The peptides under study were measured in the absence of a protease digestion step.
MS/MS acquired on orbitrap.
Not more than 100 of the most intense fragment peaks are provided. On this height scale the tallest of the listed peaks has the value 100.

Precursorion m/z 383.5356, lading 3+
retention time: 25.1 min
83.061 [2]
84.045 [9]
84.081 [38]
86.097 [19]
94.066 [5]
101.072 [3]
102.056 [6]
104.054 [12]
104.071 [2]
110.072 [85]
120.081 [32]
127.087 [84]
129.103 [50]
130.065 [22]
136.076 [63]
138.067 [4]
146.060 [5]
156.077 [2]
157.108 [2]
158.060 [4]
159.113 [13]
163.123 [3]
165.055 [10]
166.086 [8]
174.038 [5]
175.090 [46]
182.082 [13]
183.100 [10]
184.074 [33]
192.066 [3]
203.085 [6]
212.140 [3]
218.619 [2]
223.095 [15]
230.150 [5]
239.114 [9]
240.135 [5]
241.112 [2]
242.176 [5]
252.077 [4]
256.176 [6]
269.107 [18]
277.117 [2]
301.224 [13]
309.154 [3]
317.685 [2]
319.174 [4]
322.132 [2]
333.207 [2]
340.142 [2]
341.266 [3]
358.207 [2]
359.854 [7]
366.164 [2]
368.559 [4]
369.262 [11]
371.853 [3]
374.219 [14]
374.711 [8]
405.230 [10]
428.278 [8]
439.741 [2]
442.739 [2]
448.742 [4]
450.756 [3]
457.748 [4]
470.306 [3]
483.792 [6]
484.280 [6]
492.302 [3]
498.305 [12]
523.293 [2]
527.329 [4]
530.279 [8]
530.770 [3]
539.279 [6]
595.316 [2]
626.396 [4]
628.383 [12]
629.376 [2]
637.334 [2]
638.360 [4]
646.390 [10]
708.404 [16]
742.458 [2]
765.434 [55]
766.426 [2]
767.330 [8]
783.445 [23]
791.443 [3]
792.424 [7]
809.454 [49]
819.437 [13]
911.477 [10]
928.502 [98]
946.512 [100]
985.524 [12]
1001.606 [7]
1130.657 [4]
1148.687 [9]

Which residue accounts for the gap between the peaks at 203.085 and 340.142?
gap=137.057; residue=histidine (H); residue mass=137.059

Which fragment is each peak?
y1: 182.082
y4: 595.316
y5: 708.404
y6: 809.454
y6++: 405.230
y7: 946.512
y8++: 539.279
y8+++: 359.854
b2: 203.085
b3: 340.142
y6-H2O: 791.443
y6-NH3: 792.424
y7-H2O: 928.502
y8-H2O++: 530.279
y8-NH3++: 530.770
b3-H2O: 322.132
a2: 175.090
HT internal: 239.114
MH-CO internal: 241.112
MH internal: 269.107
LREK internal: 527.329
E-H2O immonium: 84.045
K-NH3 immonium: 84.081
L/I immonium: 86.097
E immonium: 102.056
M immonium: 104.054
H immonium: 110.072
Y immonium: 136.076

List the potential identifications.
AMHTLREKY
Posterior probability: 99%